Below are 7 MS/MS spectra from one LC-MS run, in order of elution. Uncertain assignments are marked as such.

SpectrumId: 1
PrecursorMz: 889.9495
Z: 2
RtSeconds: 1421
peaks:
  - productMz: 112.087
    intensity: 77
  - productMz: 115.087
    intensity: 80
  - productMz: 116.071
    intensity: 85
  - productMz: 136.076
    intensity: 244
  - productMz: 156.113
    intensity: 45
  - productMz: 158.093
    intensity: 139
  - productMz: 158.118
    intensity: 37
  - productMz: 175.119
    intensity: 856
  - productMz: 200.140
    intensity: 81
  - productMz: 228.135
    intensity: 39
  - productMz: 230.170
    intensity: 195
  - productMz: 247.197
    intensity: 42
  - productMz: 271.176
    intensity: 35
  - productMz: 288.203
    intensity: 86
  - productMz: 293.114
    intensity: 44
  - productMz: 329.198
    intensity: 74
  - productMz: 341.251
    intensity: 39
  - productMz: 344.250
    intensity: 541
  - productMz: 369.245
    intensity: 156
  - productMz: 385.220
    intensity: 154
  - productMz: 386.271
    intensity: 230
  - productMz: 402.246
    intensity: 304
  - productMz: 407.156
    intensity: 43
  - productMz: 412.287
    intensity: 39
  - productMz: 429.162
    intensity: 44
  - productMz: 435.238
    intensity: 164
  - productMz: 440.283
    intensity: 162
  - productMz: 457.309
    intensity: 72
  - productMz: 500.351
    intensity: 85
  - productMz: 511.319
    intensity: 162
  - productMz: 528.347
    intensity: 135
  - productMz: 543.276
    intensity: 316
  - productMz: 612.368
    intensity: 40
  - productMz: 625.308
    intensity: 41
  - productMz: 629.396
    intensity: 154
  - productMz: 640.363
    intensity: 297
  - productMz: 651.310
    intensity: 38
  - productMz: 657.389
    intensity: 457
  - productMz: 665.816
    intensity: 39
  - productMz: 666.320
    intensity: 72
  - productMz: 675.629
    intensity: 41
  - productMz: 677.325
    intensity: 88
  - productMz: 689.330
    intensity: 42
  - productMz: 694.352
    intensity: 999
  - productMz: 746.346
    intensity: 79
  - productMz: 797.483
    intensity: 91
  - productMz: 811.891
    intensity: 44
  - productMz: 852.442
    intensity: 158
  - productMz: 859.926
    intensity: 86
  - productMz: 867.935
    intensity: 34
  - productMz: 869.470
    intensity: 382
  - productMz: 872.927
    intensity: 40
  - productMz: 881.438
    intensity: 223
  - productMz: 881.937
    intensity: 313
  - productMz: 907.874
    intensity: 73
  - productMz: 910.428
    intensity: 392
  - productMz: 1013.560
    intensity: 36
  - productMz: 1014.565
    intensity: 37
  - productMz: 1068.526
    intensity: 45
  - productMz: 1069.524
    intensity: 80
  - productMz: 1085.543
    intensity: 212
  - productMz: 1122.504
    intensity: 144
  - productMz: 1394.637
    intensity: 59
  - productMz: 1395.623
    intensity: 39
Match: (tmt)-RAAEPDTDYENLR, almost certain
Bonds covered: 9 of 12
Assigned peaks: immonium R-NH3 (112.087); immonium Y (136.076); y1-NH3 (158.093); y1 (175.119); internal NL-CO (200.140); internal NL (228.135); tag ion (230.170); y2-NH3 (271.176); y2 (288.203); internal YE (293.114); y3-NH3 (385.220); b1 (386.271); y3 (402.246); internal YEN (407.156); internal PDTD (429.162); b6^2 (435.238); b2-NH3 (440.283); b2 (457.309); a3 (500.351); b3-NH3 (511.319); b3 (528.347); b8^2 (543.276); a4 (629.396); b4-NH3 (640.363); b4 (657.389); y5-NH3 (677.325); b10^2 (689.330); y5 (694.352); b11^2 (746.346); b6-NH3 (852.442); b6 (869.470); prec-NH3^2 (881.438); prec-NH3^2 isotope (881.937); y7 (910.428); b8-NH3 (1068.526); b8 (1085.543); y9 (1122.504)

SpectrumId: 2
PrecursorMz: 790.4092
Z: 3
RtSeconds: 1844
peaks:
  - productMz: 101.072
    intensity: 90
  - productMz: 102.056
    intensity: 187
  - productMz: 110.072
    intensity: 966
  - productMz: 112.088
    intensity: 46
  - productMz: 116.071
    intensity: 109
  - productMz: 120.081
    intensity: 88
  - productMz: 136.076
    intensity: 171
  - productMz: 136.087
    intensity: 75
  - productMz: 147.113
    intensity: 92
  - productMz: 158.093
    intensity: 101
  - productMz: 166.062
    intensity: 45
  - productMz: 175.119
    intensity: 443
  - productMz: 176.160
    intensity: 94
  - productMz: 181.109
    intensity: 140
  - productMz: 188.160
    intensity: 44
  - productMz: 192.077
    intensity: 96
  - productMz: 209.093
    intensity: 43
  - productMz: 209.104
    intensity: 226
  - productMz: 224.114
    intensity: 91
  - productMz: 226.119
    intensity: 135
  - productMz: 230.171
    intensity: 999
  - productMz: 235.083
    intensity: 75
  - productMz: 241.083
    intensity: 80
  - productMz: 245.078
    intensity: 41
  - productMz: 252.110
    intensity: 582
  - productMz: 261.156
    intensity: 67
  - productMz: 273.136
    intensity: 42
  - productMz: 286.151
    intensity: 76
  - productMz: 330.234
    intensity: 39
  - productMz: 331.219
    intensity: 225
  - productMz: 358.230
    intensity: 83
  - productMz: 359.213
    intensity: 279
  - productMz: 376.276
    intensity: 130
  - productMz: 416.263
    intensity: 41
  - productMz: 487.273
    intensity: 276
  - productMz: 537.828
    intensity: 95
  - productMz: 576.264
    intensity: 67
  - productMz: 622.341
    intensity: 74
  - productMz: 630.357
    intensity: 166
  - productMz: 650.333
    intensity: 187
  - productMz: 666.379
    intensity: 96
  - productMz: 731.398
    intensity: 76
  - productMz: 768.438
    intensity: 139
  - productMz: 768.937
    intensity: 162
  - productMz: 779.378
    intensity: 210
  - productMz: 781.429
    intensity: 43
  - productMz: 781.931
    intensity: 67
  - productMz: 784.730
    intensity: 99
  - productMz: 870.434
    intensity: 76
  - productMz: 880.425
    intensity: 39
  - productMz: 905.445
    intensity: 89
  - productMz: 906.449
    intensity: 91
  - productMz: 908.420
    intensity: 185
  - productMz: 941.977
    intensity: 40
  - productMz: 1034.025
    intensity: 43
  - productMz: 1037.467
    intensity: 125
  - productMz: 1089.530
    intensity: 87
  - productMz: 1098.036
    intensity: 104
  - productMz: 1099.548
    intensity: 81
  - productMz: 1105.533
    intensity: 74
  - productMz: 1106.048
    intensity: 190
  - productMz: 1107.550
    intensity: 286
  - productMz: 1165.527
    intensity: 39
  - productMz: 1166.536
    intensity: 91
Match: (tmt)-EQYEEEME(me)AK(tmt)AE(me)LQR, more likely than not
Assigned peaks: immonium Q (101.072); immonium E (102.056); immonium R-NH3 (112.088); immonium Y (136.076); y1-NH3 (158.093); y1 (175.119); tag ion (230.171); y2-NH3 (286.151); a1 (331.219); b1 (359.213); y3 (416.263); b2 (487.273); a3 (622.341); y5 (630.357); b3 (650.333); y10^2 (731.398); b4 (779.378); prec-NH3^3 (784.730); b10^2 (870.434); a5 (880.425); b5 (908.420); y13^2 (941.977); b13^2 (1034.025); b6 (1037.467); b14-NH3^2 (1089.530)

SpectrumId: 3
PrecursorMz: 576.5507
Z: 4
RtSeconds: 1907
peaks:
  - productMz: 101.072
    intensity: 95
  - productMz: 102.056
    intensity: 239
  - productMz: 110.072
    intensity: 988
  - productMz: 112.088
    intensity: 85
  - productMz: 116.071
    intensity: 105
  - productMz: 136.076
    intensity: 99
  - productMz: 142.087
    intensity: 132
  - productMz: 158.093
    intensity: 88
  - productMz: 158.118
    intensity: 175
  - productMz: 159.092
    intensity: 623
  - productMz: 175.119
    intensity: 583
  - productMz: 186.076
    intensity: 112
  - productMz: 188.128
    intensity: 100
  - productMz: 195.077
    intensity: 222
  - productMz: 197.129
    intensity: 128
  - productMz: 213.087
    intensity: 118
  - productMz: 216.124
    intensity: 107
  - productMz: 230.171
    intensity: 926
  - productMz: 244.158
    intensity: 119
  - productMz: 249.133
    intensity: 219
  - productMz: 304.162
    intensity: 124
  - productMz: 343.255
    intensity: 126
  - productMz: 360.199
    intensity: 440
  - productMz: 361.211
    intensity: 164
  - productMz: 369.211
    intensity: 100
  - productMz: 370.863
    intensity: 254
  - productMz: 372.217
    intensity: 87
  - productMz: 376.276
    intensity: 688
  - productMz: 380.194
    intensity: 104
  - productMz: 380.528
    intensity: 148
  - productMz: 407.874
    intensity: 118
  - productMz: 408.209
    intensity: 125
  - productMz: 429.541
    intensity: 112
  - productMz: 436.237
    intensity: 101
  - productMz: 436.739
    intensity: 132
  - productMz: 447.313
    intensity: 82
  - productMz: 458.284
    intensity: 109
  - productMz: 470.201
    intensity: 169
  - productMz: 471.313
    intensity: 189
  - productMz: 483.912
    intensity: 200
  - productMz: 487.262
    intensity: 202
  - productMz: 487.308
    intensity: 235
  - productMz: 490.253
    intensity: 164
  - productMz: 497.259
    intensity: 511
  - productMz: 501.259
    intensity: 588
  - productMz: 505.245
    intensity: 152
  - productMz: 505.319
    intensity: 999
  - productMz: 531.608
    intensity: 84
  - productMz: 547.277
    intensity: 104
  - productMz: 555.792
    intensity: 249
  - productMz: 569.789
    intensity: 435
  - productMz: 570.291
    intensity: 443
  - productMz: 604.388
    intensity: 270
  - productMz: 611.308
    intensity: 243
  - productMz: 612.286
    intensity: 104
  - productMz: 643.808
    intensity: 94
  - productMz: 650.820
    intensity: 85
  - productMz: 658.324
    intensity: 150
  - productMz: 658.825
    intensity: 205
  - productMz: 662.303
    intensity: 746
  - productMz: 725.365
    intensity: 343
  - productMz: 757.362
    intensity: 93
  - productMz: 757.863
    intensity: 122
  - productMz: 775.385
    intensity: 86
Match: (tmt)-RK(succ)EEEHM(ox)IDWVEK(tmt), more likely than not
Assigned peaks: immonium E (102.056); immonium H (110.072); immonium R-NH3 (112.088); immonium W (159.092); tag ion (230.171); y2-H2O^2 (244.158); b3^2 (372.217); y1 (376.276); b6^3 (380.194); b4^2 (436.739); y2-H2O (487.308); b5^2 (501.259); b9^3 (505.245); y2 (505.319); b6^2 (569.789); b6^2 isotope (570.291); y3 (604.388); b9^2 (757.362); b9^2 isotope (757.863)

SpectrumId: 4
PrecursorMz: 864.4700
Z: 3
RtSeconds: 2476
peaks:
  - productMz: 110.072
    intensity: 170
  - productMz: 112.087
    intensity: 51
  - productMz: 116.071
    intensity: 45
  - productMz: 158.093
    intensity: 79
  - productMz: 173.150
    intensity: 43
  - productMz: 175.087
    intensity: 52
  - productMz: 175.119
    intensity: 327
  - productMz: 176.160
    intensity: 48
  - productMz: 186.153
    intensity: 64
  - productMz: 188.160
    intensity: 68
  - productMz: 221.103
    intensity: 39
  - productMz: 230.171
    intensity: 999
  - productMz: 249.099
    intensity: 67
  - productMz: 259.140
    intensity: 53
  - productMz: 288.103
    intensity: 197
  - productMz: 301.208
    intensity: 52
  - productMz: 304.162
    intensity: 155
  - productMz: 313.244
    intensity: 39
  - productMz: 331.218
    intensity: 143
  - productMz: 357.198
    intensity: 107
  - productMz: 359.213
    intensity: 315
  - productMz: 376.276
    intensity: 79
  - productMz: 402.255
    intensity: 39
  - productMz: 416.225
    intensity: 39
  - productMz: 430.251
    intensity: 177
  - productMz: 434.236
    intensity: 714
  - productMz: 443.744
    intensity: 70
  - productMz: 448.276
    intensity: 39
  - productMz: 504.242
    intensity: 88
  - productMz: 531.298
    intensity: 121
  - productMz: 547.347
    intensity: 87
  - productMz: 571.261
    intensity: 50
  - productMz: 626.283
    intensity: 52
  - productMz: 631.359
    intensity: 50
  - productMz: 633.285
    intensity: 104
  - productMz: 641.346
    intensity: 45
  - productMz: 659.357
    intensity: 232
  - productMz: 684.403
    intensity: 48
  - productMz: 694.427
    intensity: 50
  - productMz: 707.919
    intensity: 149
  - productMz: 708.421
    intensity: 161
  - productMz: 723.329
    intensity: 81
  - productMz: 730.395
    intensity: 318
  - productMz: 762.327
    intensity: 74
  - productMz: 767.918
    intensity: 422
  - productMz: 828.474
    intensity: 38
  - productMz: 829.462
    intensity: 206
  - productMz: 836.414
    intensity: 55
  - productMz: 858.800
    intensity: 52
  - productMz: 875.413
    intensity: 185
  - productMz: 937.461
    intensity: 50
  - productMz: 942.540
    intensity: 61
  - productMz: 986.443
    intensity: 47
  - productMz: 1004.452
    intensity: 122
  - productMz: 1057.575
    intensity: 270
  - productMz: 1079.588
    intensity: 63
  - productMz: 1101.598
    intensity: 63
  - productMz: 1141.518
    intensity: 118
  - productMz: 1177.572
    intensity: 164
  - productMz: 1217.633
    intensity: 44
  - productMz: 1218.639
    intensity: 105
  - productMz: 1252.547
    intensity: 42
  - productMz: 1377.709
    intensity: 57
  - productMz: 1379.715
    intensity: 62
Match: (tmt)-EATQAVLDK(tmt)PE(me)TLSSDASTR, highly likely
Bonds covered: 14 of 19
Assigned peaks: immonium R-NH3 (112.087); y1-NH3 (158.093); y1 (175.119); tag ion (230.171); y2-NH3 (259.140); a1 (331.218); b1 (359.213); a2 (402.255); y4-H2O (416.225); b2 (430.251); y4 (434.236); b3 (531.298); a4 (631.359); b4-H2O (641.346); b4 (659.357); b9^2 (707.919); b9^2 isotope (708.421); y7 (723.329); b5 (730.395); y12^2 (767.918); b6 (829.462); y8 (836.414); prec-NH3^3 (858.800); y9 (937.461); b7 (942.540); b8 (1057.575); b16^2 (1079.588); y11 (1177.572)

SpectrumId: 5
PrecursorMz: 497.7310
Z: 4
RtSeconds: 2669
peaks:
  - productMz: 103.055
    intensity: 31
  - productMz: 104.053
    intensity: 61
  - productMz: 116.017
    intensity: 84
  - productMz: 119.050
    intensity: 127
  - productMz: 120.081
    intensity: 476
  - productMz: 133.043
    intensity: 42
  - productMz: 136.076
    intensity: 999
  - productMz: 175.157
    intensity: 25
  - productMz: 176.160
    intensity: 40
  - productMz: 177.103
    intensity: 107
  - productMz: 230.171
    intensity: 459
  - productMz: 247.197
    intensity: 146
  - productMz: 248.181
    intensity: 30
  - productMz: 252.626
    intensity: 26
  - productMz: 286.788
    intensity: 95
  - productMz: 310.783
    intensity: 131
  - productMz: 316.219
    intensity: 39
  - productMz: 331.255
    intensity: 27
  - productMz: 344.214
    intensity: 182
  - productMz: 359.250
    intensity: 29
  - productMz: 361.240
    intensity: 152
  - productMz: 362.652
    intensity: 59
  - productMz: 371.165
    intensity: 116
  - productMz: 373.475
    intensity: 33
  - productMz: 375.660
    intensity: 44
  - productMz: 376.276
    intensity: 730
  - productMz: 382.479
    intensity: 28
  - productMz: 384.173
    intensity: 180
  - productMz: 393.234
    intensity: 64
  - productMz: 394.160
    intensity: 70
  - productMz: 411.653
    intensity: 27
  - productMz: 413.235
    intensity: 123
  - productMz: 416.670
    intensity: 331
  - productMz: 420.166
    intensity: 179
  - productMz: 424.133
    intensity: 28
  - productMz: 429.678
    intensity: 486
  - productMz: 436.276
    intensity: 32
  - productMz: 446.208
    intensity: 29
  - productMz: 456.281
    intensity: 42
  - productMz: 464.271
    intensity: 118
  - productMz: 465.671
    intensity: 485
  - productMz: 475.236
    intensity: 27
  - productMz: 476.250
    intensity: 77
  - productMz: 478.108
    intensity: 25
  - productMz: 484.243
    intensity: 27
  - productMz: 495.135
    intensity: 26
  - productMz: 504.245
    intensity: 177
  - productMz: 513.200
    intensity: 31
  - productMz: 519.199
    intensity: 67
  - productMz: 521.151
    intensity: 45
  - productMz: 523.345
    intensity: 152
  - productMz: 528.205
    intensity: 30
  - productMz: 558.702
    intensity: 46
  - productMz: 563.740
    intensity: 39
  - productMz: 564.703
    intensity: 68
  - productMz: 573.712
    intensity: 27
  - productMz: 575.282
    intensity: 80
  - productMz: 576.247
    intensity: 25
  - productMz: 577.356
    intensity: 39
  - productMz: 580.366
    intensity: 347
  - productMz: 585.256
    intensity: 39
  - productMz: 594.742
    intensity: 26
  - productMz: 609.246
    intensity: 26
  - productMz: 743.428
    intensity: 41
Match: (tmt)-NC(cam)AMADESVYGFK(tmt) with a calcium ion in place of two protons (+37.947 Da); the site is not settled, highly likely
Assigned peaks: immonium M (104.053); immonium F (120.081); immonium C(cam) (133.043); immonium Y (136.076); tag ion (230.171); a1 (316.219); b1 (344.214); y1-NH3 (359.250); y1 (376.276); y5-NH3^2 (413.235); a2 (476.250); b2 (504.245); y2 (523.345); b3 (575.282); y3 (580.366); y4 (743.428)

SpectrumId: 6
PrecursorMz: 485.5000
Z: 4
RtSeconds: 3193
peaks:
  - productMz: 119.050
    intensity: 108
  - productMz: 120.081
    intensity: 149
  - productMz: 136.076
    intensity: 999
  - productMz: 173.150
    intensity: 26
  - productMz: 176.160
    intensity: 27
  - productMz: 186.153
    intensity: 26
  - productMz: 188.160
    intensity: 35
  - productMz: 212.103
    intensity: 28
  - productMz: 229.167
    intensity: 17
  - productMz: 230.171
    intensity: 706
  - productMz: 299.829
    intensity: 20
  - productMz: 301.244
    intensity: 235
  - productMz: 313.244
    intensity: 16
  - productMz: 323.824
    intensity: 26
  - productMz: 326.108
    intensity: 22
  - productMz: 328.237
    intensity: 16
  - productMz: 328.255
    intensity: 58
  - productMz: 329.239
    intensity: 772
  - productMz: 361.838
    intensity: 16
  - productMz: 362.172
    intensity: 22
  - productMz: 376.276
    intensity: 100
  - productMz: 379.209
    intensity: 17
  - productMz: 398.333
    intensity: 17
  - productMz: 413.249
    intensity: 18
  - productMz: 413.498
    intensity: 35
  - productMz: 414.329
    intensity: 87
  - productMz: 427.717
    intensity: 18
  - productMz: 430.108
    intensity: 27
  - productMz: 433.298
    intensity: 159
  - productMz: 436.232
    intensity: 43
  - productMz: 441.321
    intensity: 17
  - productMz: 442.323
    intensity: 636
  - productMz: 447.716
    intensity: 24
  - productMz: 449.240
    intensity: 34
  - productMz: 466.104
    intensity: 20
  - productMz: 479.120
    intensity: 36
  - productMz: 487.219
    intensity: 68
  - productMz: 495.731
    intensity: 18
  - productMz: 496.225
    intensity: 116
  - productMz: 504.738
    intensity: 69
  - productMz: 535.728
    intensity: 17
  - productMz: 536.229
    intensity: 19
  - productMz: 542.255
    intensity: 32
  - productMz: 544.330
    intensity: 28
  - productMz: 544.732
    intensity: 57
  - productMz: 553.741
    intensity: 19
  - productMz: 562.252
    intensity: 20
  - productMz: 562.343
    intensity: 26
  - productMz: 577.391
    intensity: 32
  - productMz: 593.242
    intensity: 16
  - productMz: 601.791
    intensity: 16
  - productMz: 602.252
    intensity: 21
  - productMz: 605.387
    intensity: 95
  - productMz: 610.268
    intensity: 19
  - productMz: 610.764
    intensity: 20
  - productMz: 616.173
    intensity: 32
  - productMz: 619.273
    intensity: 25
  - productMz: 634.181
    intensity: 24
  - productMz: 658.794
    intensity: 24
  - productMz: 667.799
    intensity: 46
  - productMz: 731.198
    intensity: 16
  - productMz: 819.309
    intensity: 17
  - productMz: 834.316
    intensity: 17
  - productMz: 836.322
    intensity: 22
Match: (tmt)-VLYPNDNFFEGK(tmt) plus a potassium ion in place of a proton (+37.956 Da), site not determined, highly likely
Assigned peaks: immonium F (120.081); immonium Y (136.076); internal PN (212.103); tag ion (230.171); a1 (301.244); b1 (329.239); y1 (376.276); a2 (414.329); y2 (433.298); b2 (442.323); y5^2 (447.716); y6-H2O^2 (495.731); y6-NH3^2 (496.225); y6^2 (504.738); y7-NH3^2 (553.741); y7^2 (562.252); a3 (577.391); b3 (605.387); y8-H2O^2 (610.268); y8-NH3^2 (610.764); y8^2 (619.273); y9-H2O^2 (658.794); y9^2 (667.799)

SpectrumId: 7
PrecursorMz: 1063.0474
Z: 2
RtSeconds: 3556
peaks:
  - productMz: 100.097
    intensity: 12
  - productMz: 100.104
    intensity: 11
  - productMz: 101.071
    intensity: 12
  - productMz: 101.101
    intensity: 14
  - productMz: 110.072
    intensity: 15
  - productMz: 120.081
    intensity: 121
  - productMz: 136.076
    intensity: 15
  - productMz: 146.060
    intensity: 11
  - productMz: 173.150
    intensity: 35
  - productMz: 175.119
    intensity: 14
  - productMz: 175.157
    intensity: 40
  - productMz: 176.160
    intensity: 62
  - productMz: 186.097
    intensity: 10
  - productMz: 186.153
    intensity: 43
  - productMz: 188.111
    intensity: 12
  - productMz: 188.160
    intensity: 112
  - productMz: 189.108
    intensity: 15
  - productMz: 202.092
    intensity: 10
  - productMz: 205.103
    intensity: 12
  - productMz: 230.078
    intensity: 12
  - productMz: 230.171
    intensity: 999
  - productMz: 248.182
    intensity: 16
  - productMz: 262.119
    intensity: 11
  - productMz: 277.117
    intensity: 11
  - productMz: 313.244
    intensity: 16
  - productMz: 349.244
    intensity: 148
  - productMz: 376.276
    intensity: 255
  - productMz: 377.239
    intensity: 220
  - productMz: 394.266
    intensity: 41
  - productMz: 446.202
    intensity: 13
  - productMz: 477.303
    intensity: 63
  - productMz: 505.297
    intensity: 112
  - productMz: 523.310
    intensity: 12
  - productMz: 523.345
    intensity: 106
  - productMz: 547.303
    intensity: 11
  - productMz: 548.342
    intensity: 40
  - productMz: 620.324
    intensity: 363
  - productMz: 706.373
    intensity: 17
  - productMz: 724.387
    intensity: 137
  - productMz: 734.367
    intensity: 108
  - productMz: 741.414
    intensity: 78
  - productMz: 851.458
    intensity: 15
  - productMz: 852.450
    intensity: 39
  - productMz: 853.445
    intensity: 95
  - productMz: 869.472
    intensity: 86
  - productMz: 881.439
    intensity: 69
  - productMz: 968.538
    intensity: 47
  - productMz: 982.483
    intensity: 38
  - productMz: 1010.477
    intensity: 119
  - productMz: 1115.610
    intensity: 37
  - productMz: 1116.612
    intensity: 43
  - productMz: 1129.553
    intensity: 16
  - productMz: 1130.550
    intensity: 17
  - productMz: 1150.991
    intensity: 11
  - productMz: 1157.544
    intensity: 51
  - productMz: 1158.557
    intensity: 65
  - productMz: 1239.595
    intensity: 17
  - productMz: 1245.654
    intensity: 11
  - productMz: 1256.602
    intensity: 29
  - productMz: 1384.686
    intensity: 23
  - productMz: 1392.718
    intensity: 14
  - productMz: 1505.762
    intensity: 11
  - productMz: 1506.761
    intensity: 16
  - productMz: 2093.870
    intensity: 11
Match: (tmt)-FQDNFEFVQW(diox)FK(tmt), highly likely
Bonds covered: 11 of 11
Assigned peaks: immonium Q (101.071); immonium F (120.081); internal DN (230.078); tag ion (230.171); internal NF (262.119); internal FE (277.117); a1 (349.244); y1 (376.276); b1 (377.239); internal VQW(diox) (446.202); a2 (477.303); b2 (505.297); y2 (523.345); b3 (620.324); a4 (706.373); y3-NH3 (724.387); b4 (734.367); y3 (741.414); y4-H2O (851.458); y4-NH3 (852.450); a5 (853.445); y4 (869.472); b5 (881.439); y5 (968.538); a6 (982.483); b6 (1010.477); y6 (1115.610); y6 isotope (1116.612); a7 (1129.553); a7 isotope (1130.550); b7 (1157.544); b7 isotope (1158.557); b8-NH3 (1239.595); b9 (1384.686); y9 (1505.762); y9 isotope (1506.761)

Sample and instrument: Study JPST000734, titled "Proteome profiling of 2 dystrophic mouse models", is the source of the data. This sample is of Mus musculus origin. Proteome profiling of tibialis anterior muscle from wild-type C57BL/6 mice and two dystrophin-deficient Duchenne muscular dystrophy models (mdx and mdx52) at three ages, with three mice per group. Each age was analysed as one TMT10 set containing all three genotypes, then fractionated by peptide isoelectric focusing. Experimental condition: strain: C57BL/6 background; material: tibialis anterior muscle; health: mixed: healthy and Duchenne muscular dystrophy models; time: 80 weeks of age; multiplexed genotypes: wild type, mdx, mdx52 (3 mice each); fraction: IEF fraction 41. Digestion protease: trypsin. Mass spectrometer Q Exactive, fragmentation HCD.